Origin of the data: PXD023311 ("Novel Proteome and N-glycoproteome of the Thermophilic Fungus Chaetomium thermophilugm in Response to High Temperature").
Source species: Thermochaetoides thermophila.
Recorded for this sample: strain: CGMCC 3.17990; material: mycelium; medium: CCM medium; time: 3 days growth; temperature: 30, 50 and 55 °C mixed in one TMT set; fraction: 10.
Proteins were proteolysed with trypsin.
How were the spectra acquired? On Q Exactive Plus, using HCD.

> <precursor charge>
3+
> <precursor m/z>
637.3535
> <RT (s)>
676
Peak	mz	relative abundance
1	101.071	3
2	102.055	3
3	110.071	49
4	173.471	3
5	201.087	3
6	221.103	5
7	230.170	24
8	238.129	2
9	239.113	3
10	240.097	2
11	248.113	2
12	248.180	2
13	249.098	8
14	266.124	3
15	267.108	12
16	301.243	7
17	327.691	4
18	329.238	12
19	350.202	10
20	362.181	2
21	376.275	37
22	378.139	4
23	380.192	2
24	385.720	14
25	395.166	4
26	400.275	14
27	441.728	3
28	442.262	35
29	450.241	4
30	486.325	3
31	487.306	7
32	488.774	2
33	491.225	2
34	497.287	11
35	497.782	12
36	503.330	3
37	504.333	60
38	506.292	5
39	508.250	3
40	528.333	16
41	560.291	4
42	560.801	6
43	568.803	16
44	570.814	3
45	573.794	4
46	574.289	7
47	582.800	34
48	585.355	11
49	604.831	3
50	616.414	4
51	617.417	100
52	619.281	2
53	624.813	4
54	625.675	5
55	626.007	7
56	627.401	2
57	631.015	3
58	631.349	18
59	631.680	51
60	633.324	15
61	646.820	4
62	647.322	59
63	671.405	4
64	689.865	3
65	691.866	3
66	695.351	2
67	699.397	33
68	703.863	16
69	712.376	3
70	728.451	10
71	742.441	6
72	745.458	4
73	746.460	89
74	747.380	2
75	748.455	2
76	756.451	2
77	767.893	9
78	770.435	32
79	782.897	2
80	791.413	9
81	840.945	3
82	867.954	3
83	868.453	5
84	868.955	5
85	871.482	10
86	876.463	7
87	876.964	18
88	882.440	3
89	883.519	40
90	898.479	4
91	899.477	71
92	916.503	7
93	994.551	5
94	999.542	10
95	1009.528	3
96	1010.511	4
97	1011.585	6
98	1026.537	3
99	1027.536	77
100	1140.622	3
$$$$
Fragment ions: 376.275 is y1, 504.333 is y2, 617.417 is y3, 746.460 is y4, 883.519 is y5, 442.262 is y5^2+, 1011.585 is y6, 506.292 is y6^2+, 1140.622 is y7, 570.814 is y7^2+, 691.866 is y10^2+, 791.413 is y12^2+, 329.238 is b1, 400.275 is b2, 528.333 is b3, 585.355 is b4, 699.397 is b5, 770.435 is b6, 899.477 is b7, 1027.536 is b8, 582.800 is b9^2+, 647.322 is b10^2+, 703.863 is b11^2+, 767.893 is b12^2+, 486.325 is y2-18, 487.306 is y2-17, 728.451 is y4-18, 994.551 is y6-17, 497.287 is y6-18^2+, 497.782 is y6-17^2+, 747.380 is y11-17^2+, 782.897 is y12-17^2+, 1009.528 is b8-18, 1010.511 is b8-17, 573.794 is b9-18^2+, 574.289 is b9-17^2+, 695.351 is b11-17^2+, 301.243 is a1, 671.405 is a5, 742.441 is a6, 871.482 is a7, 999.542 is a8, 631.349 is parent-18^3+, 631.680 is parent-17^3+, 201.087 is AE internal, 238.129 is QH-28 internal, 239.113 is HE-28 internal, 249.098 is HE-18 internal, 266.124 is QH internal, 267.108 is HE internal, 362.181 is HEL-18 internal, 380.192 is HEL internal, 395.166 is EQH internal, 508.250 is QHEL internal, 101.071 is imm(Q), 102.055 is imm(E), 110.071 is imm(H), 230.170 is tag ion
First choice: (tmt)-VAQGNAEQHELQK(tmt) [0.99]
Mods: a TMT 6/10/11-plex tag on the N-terminus and a TMT 6/10/11-plex tag on K13 | Calculated monoisotopic mass: 1909.0423 Da | Precursor error: -1.9 ppm | Matched intensity: 84% | From protein: SWR1-complex protein 3 domain-containing protein (CTHT_0018040, G0S2Q0) | Observed mass: 1909.039 Da | Residues whose order the peaks leave open: none